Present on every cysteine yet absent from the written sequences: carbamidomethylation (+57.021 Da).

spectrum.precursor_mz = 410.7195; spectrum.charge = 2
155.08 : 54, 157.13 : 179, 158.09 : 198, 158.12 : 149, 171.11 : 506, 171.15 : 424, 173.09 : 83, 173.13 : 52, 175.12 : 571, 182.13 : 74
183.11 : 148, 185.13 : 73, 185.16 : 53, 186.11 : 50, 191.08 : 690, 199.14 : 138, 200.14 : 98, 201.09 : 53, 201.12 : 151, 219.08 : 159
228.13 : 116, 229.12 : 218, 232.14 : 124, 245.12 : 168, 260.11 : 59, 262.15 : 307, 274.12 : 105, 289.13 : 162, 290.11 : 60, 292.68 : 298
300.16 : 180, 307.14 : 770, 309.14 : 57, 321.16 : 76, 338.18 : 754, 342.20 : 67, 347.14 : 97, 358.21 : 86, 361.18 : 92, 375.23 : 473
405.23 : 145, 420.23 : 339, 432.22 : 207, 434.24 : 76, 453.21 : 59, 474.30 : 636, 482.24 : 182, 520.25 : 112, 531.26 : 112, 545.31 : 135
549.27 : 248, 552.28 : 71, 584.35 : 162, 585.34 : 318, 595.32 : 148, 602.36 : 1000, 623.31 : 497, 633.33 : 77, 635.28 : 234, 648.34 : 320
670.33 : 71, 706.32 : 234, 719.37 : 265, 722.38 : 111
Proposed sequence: SMQVLSR
How sure: confident
Competing matches: none
PTMs: none | Molecular formula: C33H61N11O11S | Theoretical neutral mass: 819.4273 Da | Matched intensity: 37% | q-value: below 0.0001 | Source protein: Chaperone protein ClpB (clpB, Q5LND5) | Location: 190-196 | Protein's organism: Ruegeria pomeroyi | Precursor neutral mass: 819.424 Da
Peak assignments: y_1-NH3 = 158.09, y_1 = 175.12, a_2 = 191.08, b_2 = 219.08, y_2-NH3 = 245.12, y_2 = 262.15, y_5-H2O++ = 292.68, b_3 = 347.14, y_3-NH3 = 358.21, y_3 = 375.23, y_4 = 474.30, y_5-H2O = 584.35, y_5-NH3 = 585.34, y_5 = 602.36
Likely interfering peptide: VAVEICK/2 at m/z 409.73, with b_2 = 171.11, y_2 = 307.14, y_3 = 420.23, y_4 = 549.27, y_5 = 648.34, y_6 = 719.37

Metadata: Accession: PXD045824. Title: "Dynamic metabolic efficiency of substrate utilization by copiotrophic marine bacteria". The study covers Alteromonas macleodii and Ruegeria pomeroyi DSS-3. Protease for the digest: trypsin. Data acquired on Orbitrap Fusion.